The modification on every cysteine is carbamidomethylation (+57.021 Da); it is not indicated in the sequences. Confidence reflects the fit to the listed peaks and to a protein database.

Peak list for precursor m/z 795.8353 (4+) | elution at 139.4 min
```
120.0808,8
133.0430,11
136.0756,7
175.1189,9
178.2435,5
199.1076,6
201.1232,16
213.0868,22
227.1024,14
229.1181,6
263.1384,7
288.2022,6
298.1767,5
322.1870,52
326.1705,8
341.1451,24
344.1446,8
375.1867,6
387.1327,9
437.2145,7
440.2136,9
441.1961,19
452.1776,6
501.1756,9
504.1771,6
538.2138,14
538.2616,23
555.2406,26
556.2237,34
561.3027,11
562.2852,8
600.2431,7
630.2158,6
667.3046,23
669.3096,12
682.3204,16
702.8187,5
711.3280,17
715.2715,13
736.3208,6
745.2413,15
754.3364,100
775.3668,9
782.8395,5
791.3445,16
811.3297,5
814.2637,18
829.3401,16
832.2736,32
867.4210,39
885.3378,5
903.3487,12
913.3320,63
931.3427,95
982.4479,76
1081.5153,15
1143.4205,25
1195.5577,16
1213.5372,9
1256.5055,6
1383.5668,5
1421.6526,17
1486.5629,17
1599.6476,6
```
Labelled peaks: 175.1189: y1 +R | 322.1870: y2 +F | 437.2145: y3 +D | 538.2616: y4 +T | 667.3046: y5 +E | 754.3364: y6 +S | 867.4210: y7 +I | 982.4479: y8 +D | 1081.5153: y9 +V | 1195.5577: y10 +N | 1421.6526: y12 +PE | 711.3280: y12++ | 791.3445: y13++ +C | 630.2158: b5 | 745.2413: b6 +D | 832.2736: b7 +S | 931.3427: b8 +V | 1143.4205: b10 +PD | 1256.5055: b11 +I | 1486.5629: b13 +DD | 1599.6476: b14 +I | 736.3208: y6-H2O | 702.8187: y12-NH3++ | 782.8395: y13-NH3++ | 814.2637: b7-H2O | 913.3320: b8-H2O | 903.3487: a8 | 199.1076: int PE-CO | 201.1232: int IS | 213.0868: int PD | 227.1024: int PE | 229.1181: int DI | 326.1705: int PDI | 341.1451: int PEN | 344.1446: int DID | 387.1327: int CPE | 440.2136: int PENV | 441.1961: int PDID | 501.1756: int CPEN | 504.1771: int DDIC | 555.2406: int PENVD | 556.2237: int PDIDD | 669.3096: int PDIDDI | 120.0808: imm. F | 133.0430: imm. C(cam)
Likeliest peptide: DDFDHDSVPDIDDICPENVDISETDFR
Confidence: 0.99
Mods: only the fixed ones
Mass error: -0.9 ppm
Bond coverage: 19 of 26
Measured neutral mass: 3179.312 Da

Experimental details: Taxonomy: Homo sapiens. The digesting enzyme was trypsin. Peptides were fragmented with HCD and the spectra were recorded on Orbitrap Fusion Lumos.